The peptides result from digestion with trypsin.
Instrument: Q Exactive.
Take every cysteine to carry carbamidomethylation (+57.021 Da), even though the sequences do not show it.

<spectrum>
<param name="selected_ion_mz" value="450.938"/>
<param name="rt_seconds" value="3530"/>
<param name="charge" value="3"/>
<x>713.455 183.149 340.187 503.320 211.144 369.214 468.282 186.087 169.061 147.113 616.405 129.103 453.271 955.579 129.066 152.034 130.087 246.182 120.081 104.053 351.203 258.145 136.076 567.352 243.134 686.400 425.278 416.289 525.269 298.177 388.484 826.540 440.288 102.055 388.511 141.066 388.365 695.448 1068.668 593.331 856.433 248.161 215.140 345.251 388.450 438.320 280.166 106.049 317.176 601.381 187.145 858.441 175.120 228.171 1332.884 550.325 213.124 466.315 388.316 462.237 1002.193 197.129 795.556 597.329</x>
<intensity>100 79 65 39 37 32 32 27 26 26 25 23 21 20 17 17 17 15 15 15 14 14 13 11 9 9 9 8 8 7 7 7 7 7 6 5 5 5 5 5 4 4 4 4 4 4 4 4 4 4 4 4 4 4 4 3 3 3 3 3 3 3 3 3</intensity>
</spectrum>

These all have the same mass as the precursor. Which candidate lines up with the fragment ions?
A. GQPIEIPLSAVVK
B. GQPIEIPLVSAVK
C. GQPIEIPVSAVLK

Option A, GQPIEIPLSAVVK.

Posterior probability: 0.99
Interpreted peaks: 147.11 y1 +K; 246.18 y2 +V; 345.25 y3 +V; 416.29 y4 +A; 503.32 y5 +S; 616.41 y6 +L; 713.46 y7 +P; 826.54 y8 +I; 955.58 y9 +E; 1068.67 y10 +I; 186.09 b2 +GQ; 525.27 b5 +PIE; 129.10 y1-H2O; 130.09 y1-NH3; 228.17 y2-H2O; 695.45 y7-H2O; 169.06 b2-NH3; 258.15 internal-SAV; 280.17 internal-PLS-H2O; 298.18 internal-PLS; 340.19 internal-PIE; 369.21 internal-PLSA; 453.27 internal-PIEI; 468.28 internal-PLSAV; 550.33 internal-PIEIP; 567.35 internal-PLSAVV; 102.06 immonium E